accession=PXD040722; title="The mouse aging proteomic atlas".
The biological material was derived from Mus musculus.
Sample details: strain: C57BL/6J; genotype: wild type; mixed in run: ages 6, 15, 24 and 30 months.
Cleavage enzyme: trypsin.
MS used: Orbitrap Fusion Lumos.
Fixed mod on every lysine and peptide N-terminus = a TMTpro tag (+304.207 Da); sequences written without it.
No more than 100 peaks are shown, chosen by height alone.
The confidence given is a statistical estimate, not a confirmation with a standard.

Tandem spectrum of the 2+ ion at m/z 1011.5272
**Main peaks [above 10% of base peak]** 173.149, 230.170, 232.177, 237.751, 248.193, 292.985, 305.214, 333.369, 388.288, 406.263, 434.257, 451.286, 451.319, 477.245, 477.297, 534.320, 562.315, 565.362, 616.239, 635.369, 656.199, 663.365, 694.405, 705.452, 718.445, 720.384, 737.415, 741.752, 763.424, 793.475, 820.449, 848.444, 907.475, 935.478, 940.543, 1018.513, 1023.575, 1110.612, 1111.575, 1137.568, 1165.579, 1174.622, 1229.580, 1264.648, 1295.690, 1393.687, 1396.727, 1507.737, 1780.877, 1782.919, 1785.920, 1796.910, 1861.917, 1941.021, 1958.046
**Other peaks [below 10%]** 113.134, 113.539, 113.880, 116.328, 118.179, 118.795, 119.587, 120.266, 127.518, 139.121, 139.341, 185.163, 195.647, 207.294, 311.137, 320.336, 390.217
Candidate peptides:
* EQTGQSM(+15.99)FVENK	0.99
Modifications: oxidation on M7 | Calculated mass: 2021.0385 Da | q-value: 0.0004 | Protein match: G-protein coupled receptor family C group 5 member C (Gprc5c, Q8K3J9) | Protein's organism: Mus musculus | Measured neutral mass: 2021.040 Da | Order not fixed by the main ion series: none
What each peak is: b1 = 434.257 | y2 = 565.362 | y3 = 694.405 | y1 = 451.319 | b6 = 935.478 | b5 = 848.444 | intact tag = 305.214 | b2 = 562.315 | b4 = 720.384 | b3 = 663.365 | y4 = 793.475 | b8-CH4SO = 1165.579 | y5 = 940.543 | y7-CH4SO = 1110.612 | b9-CH4SO = 1264.648 | y6-CH4SO = 1023.575 | b10-CH4SO = 1393.687 | b11-CH4SO = 1507.737 | y9-CH4SO = 1295.690 | a2 = 534.320 | a1 = 406.263 | a5 = 820.449 | b7-CH4SO = 1018.513 | a6 = 907.475 | a3 = 635.369 | b8 = 1229.580